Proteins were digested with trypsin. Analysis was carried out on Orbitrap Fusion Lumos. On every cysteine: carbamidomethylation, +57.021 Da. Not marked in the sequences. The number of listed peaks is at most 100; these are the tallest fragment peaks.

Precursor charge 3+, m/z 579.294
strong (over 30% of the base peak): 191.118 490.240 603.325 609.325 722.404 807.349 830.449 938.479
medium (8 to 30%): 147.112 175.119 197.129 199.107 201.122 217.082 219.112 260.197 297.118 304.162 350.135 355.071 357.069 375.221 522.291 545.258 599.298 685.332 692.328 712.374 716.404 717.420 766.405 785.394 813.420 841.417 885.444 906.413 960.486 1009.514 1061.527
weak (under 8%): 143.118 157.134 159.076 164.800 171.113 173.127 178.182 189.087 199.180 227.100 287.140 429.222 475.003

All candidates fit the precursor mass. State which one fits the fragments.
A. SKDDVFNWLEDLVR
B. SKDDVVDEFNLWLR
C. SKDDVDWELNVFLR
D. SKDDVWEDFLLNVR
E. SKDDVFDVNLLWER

Answer E: SKDDVFDVNLLWER.

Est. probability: 0.99
Peak labels: y1 (175.119), b2-NH3 (199.107), y2-NH3 (287.140), y2 (304.162), y3 (490.240), b5 (545.258), y4 (603.325), b6 (692.328), y5 (716.404), b7 (807.349), y6-NH3 (813.420), y6 (830.449), b8 (906.413)
Likely interfering peptide: FASEISFDLK, 2+, precursor 578.80. Ions: y1 (147.112), b2 (219.112), y2 (260.197), y3 (375.221), y4 (522.291), y5 (609.325), y6 (722.404), y8 (938.479), y9 (1009.514)